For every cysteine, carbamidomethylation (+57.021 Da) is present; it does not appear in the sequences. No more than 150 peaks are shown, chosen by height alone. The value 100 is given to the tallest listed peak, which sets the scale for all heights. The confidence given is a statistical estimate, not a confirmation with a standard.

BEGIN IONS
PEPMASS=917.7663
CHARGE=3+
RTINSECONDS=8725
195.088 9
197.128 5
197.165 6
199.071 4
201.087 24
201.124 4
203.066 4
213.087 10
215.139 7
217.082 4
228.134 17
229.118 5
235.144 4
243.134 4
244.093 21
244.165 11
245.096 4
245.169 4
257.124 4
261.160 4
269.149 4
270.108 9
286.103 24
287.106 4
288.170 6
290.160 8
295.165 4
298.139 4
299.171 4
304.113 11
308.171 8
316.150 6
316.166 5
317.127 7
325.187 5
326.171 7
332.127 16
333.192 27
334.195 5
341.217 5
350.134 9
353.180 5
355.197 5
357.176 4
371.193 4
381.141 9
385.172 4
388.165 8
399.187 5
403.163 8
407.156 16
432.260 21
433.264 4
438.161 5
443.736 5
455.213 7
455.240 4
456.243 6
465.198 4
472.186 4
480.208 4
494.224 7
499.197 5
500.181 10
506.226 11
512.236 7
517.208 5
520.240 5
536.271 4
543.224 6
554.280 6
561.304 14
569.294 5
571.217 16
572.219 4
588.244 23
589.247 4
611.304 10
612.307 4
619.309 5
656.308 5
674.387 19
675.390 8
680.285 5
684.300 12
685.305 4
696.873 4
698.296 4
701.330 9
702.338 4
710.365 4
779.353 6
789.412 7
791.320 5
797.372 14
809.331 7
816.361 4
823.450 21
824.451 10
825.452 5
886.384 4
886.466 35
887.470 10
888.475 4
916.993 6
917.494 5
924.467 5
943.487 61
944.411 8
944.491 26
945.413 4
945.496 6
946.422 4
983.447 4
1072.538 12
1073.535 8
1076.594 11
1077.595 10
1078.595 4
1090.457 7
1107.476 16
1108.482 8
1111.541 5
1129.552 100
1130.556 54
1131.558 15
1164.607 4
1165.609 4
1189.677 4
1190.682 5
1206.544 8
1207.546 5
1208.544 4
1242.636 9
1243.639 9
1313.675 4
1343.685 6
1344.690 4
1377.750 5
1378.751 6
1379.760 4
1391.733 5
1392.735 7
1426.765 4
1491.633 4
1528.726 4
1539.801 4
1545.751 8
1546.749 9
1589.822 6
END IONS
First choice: AEMANAIDQYVSDTIGEGPDLEVWK
Chance of being right: 0.99
Runners-up: none close
Modified residues: none; Formula: C120H183N29O43S; Theoretical neutral mass: 2750.2745 Da; Error: +0.9 ppm; Explained intensity: 69%; Backbone bonds with an ion: 21 of 24; Protein match: Bifunctional purine biosynthesis protein ATIC (atic, A0A8C4HZM3); Position in protein: 488-512; Residues whose order the peaks leave open: A1-E2, S12-D13, W24-K25
What each peak is:
int. TI-H2O: 197.128
int. DT-H2O: 199.071
b2: 201.087
int. ID-CO: 201.124
int. SD: 203.066
int. PD: 213.087
int. TI: 215.139
int. DT: 217.082
int. ID: 229.118
int. LE: 243.134
int. DQ: 244.093
int. DQ+i: 245.096
int. ANA: 257.124
int. GPD: 270.108
int. SDT-H2O: 286.103
int. SDT-H2O+i: 287.106
int. NAI: 299.171
int. SDT: 304.113
y2-NH3: 316.166
int. MAN: 317.127
int. PDL: 326.171
b3: 332.127
y2: 333.192
y2+i: 334.195
int. IDQ: 357.176
int. MANA: 388.165
b4: 403.163
int. DQY: 407.156
y3: 432.260
y3+i: 433.264
y7^2: 443.736
int. PDLE: 455.213
int. YVSD: 465.198
b5-H2O: 499.197
b5-NH3: 500.181
int. DQYV: 506.226
b5: 517.208
int. IDQY: 520.240
int. PDLEV: 554.280
y4: 561.304
b6-NH3: 571.217
b6-NH3+i: 572.219
b6: 588.244
b6+i: 589.247
y5: 674.387
y5+i: 675.390
b7-NH3: 684.300
b7-NH3+i: 685.305
b7: 701.330
b7+i: 702.338
y6: 789.412
b8: 816.361
y7: 886.466
y7+i: 887.470
y7+2i: 888.475
y8: 943.487
b9: 944.411
y8+i: 944.491
b9+i: 945.413
y8+2i: 945.496
b9+2i: 946.422
y9: 1072.538
y9+i: 1073.535
b10-NH3: 1090.457
b10: 1107.476
b10+i: 1108.482
y10-H2O: 1111.541
y10: 1129.552
y10+i: 1130.556
y10+2i: 1131.558
b11: 1206.544
b11+i: 1207.546
b11+2i: 1208.544
y11: 1242.636
y11+i: 1243.639
y12: 1343.685
y12+i: 1344.690
b14-H2O: 1491.633
y14-NH3: 1528.726
y14: 1545.751
y14+i: 1546.749

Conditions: The sample is from Dicentrarchus labrax. The protease here was trypsin. Instrument of acquisition: Q Exactive.